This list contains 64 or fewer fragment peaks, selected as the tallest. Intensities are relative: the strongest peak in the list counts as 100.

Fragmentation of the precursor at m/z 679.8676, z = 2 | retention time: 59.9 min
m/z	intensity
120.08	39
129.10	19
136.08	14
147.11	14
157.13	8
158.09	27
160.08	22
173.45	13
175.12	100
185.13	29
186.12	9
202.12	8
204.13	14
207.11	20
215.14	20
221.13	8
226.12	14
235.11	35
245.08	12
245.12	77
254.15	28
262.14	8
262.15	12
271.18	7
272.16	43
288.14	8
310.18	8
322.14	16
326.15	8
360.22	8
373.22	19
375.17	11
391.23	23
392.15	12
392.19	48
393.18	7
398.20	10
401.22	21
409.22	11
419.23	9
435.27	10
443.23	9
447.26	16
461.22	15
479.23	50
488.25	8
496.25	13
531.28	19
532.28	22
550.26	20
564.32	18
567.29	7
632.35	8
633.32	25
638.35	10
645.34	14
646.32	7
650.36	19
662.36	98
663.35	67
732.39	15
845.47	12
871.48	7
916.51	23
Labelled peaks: {"129.10": "y1-H2O", "147.11": "y1", "186.12": "y2-H2O", "202.12": "a3", "204.13": "y2", "326.15": "b4-H2O", "360.22": "y4", "443.23": "b5", "447.26": "y5", "496.25": "b6-H2O", "633.32": "y7", "732.39": "y8", "845.47": "y9", "916.51": "y10"}
Top hit: AGTNVALVGESGVGK
How sure: probable
Molecular formula: C57H99N17O21
Theoretical neutral mass: 1357.7201 Da
Bond coverage: 8 of 14
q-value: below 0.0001
Protein: ABC transporter, ATP-binding protein (HMPREF0397_0955, D5RCM0)
Residues: 355-369
Protein's organism: Fusobacterium nucleatum

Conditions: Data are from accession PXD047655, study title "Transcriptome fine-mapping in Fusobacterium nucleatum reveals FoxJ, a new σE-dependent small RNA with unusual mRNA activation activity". Species of origin: Fusobacterium nucleatum subsp. nucleatum ATCC 23726. Recorded for this sample: strain: ATCC 23726; material: cells; genome: NZ_CP028109.1. The digesting enzyme was trypsin. Run on Orbitrap Fusion, fragmented with HCD.